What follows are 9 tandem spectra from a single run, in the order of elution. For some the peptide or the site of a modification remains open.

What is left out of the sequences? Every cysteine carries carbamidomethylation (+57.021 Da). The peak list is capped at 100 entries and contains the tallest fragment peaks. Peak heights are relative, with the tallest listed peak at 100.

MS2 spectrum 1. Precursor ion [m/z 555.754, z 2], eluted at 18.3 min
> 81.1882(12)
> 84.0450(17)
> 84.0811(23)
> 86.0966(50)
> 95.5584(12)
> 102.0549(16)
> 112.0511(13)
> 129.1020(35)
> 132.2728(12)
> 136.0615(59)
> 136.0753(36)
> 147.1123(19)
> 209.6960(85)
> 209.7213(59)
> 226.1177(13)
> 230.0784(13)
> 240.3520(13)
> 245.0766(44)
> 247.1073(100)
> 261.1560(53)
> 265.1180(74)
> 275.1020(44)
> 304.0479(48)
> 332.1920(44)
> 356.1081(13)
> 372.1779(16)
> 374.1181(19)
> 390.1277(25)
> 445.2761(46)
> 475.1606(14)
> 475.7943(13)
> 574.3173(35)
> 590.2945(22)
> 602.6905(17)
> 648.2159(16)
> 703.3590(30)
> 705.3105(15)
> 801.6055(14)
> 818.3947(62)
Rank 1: EYDEELANK
P(correct): 0.90
Alternatives: none found
Ion assignments: 84.05 Imm-E-H2O; 84.08 Imm-K-NH3; 86.10 Imm-L/I; 102.05 a1; 129.10 y1-H2O; 136.08 Imm-Y; 147.11 y1; 245.08 int(DE); 261.16 y2; 265.12 a2; 275.10 b2-H2O; 332.19 y3; 356.11 int(DEE-H2O); 372.18 int(EEL); 374.12 int(DEE); 390.13 b3-H2O; 445.28 y4; 574.32 y5; 648.22 b5-H2O; 703.36 y6; 818.39 y7

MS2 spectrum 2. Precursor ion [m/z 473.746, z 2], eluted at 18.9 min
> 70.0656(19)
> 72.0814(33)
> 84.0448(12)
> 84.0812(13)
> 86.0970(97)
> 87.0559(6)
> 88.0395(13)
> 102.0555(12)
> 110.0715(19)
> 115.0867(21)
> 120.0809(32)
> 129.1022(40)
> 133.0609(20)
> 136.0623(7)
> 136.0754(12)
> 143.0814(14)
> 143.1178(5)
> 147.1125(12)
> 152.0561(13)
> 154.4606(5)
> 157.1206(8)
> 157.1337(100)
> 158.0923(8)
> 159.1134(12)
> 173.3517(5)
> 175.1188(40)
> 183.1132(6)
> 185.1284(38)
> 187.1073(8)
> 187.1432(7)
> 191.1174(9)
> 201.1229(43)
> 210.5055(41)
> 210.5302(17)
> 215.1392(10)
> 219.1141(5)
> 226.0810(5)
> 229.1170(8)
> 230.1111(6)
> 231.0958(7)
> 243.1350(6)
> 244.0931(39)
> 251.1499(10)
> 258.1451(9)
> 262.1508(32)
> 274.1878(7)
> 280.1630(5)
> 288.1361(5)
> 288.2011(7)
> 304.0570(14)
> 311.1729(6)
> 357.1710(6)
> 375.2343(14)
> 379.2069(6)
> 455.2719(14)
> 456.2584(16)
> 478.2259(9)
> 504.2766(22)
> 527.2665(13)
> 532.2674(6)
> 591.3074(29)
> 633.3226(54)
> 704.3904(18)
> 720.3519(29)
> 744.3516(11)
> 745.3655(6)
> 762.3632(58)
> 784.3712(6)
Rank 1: ALEEESIR
P(correct): 0.99
Alternatives: none found
Ion assignments: 84.04 Imm-E-H2O; 86.10 Imm-L/I; 102.06 Imm-E; 157.13 a2; 158.09 y1-NH3; 175.12 y1; 185.13 b2; 288.20 y2; 375.23 y3; 504.28 y4; 633.32 y5; 744.35 y6-H2O; 762.36 y6

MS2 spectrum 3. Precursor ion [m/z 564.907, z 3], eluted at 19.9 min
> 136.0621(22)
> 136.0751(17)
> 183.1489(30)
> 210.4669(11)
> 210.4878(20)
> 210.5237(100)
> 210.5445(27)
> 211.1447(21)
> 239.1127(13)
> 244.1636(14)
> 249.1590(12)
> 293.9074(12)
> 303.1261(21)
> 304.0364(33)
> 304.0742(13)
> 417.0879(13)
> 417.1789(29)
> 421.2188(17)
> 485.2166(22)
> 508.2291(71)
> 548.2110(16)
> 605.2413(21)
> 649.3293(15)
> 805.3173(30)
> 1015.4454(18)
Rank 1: THHNDLDM[+15.9949]DLYM[+15.9949]R
P(correct): 0.90
Alternatives: none found
Ion assignments: 136.08 Imm-Y; 239.11 b2; 303.13 b5++; 417.18 b7++; 421.22 y3-CH4SO; 485.22 y3; 548.21 b9++; 605.24 b5; 649.33 y5-CH4SO

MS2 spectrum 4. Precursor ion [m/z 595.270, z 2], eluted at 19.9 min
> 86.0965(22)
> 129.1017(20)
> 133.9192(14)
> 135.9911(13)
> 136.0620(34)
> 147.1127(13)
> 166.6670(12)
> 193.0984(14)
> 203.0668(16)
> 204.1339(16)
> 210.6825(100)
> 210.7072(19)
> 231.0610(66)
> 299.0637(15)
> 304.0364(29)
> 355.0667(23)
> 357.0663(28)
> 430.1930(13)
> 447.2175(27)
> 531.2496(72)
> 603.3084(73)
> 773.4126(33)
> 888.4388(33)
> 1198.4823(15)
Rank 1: DDADGLGVNEGK
P(correct): 0.99
Alternatives: none found
Ion assignments: 86.10 Imm-L/I; 129.10 y1-H2O; 147.11 y1; 203.07 a2; 204.13 y2; 231.06 b2; 430.19 y4-NH3; 447.22 y4; 603.31 y6; 773.41 y8; 888.44 y9

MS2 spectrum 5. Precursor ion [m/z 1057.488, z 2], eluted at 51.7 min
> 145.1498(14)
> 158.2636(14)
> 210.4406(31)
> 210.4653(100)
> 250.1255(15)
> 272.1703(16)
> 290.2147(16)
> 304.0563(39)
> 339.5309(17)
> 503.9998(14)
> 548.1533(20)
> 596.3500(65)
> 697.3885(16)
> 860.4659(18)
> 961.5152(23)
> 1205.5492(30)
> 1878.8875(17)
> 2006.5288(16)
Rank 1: YGTEGSSNLEDTYTPGGLPR
P(correct): 0.90
Alternatives: none found
Ion assignments: 272.17 y2; 596.35 y6; 697.39 y7; 860.47 y8; 961.52 y9

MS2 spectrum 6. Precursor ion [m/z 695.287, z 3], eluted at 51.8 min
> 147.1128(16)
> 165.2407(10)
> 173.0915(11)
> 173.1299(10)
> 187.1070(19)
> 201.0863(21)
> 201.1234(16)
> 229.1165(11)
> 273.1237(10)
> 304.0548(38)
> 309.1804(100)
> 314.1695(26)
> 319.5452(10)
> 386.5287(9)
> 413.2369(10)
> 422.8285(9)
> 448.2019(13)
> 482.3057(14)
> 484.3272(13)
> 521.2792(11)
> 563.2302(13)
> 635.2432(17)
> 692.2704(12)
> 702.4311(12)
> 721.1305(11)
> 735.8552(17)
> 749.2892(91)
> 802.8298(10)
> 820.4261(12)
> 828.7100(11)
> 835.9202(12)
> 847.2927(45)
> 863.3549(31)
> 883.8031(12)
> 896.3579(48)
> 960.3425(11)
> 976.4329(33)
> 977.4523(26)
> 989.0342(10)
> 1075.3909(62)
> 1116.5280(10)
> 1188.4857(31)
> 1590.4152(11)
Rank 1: KEEDDDDIDLFGEDDADK
P(correct): 0.90
Alternatives: none found
Ion assignments: 147.11 y1; 448.20 y4; 563.23 y5; 692.27 y6; 749.29 y7; 847.29 b7; 896.36 y8; 1075.39 b9; 1188.49 b10

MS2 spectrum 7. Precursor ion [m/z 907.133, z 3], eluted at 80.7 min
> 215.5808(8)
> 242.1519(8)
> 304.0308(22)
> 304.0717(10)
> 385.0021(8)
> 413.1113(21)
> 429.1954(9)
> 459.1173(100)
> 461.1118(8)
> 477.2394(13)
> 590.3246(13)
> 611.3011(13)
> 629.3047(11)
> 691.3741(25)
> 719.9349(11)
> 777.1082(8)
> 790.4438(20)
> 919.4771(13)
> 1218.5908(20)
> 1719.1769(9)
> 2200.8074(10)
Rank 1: FDGEIVPTETSLIVNGQEVTISNTR
P(correct): 0.90
Alternatives: none found
Ion assignments: 429.20 int(PTET); 477.24 y4; 590.32 y5; 691.37 y6; 790.44 y7; 919.48 y8; 1218.59 y11

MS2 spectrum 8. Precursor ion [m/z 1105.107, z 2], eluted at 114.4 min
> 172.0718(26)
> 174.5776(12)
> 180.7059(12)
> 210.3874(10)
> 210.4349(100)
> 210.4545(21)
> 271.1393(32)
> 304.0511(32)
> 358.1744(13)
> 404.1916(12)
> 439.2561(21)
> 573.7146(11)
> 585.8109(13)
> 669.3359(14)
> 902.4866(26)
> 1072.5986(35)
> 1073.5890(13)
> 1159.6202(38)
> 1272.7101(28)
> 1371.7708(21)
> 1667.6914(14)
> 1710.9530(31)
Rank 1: GNVIDPLEVISGISLQDLQAK
P(correct): 0.90
Alternatives: none found
Ion assignments: 172.07 b2; 271.14 b3; 439.26 int(IDPL); 902.49 y8; 1072.60 y10; 1159.62 y11; 1272.71 y12; 1371.77 y13; 1710.95 y16

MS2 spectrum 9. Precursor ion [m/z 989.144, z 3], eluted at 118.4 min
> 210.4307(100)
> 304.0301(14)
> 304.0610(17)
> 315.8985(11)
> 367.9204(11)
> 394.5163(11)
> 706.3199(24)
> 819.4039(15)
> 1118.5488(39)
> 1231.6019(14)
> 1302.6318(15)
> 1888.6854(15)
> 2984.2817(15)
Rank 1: SNDGTVSADELSQVM[+15.9949]LALGELLSDEEVK
P(correct): 0.60
Alternatives: something unlisted - 0.40
Ion assignments: 706.32 y6; 819.40 y7; 1118.55 y10

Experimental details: The sample under study is from Toxoplasma gondii. Digestion: trypsin. Analysis was carried out on Q Exactive HF.